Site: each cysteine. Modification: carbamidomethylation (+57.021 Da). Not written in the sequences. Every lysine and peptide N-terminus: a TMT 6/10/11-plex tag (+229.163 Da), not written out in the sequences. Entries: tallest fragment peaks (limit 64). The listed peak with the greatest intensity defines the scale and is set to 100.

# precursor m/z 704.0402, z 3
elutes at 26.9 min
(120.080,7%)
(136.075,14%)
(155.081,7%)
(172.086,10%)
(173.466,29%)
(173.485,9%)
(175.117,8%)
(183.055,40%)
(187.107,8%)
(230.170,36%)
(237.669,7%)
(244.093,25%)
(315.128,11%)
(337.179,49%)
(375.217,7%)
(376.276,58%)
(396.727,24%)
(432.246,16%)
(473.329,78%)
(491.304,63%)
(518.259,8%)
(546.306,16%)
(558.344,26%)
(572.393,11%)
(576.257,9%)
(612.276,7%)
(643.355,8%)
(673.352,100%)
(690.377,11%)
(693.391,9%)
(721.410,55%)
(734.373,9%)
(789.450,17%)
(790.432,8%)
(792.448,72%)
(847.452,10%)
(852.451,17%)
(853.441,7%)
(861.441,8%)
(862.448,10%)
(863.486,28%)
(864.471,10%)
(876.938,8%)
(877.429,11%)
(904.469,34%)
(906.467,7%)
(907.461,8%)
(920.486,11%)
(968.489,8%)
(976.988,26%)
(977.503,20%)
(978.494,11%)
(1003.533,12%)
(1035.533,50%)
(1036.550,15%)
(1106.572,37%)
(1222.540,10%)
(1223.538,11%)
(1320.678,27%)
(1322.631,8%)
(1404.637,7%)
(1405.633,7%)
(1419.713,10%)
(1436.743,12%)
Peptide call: QLGDFEEALEGCKR
Confidence: very likely, 90%
Mods: only the fixed ones; Intensity explained: 10%; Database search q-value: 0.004; From protein: Uncharacterized protein (CHLRE_05g246950v5, A0A2K3DS55); Order not fixed by the main ion series: L2-D4, E6-E10, G11-K13
Peaks accounted for: immonium F = 120.080, y1 = 175.117, tag ion = 230.170, y4^2 = 375.217, b4 = 643.355, y10^2 = 734.373, b5 = 790.432, y5-NH3 = 861.441, y13^2 = 876.938, b13^2 = 968.489, y9 = 1320.678

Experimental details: Species of origin: Chlamydomonas reinhardtii. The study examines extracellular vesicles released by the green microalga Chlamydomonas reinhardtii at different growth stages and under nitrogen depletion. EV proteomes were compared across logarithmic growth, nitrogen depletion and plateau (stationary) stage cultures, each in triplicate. Conditions of this sample: material: extracellular vesicles from culture medium. Digestion: trypsin. The peptide ions were fragmented by HCD; the mass spectrometer was Orbitrap Fusion.